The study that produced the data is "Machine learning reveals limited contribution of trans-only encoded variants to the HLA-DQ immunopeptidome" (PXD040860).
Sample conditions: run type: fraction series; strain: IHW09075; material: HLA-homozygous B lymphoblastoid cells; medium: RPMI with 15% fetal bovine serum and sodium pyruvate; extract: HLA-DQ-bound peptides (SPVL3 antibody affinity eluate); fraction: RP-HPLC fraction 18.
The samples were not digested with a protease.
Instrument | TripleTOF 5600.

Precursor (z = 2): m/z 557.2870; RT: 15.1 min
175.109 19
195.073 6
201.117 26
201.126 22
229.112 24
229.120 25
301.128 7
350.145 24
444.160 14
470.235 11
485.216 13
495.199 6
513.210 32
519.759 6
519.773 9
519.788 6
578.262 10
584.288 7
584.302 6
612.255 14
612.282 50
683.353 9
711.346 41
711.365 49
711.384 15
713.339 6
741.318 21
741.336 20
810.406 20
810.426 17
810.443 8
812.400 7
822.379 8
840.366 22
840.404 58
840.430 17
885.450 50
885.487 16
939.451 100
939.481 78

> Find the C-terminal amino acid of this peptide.
Glycine [G].

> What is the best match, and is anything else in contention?
VEPDHYVVVG
Confidence: almost certain
Alternatives: -

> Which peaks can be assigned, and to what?
y(2) = 175.109, a(2) = 201.126, b(2) = 229.120, internal PDH = 350.145, b(8)^2 = 470.235, internal PDHY = 513.210, b(9)^2 = 519.773, b(5) = 578.262, internal PDHYV = 612.282, internal PDHYVV = 711.346, a(6) = 713.339, b(6) = 741.318, a(7) = 812.400, b(7)-H2O = 822.379, b(7) = 840.404, y(8) = 885.450, b(8) = 939.451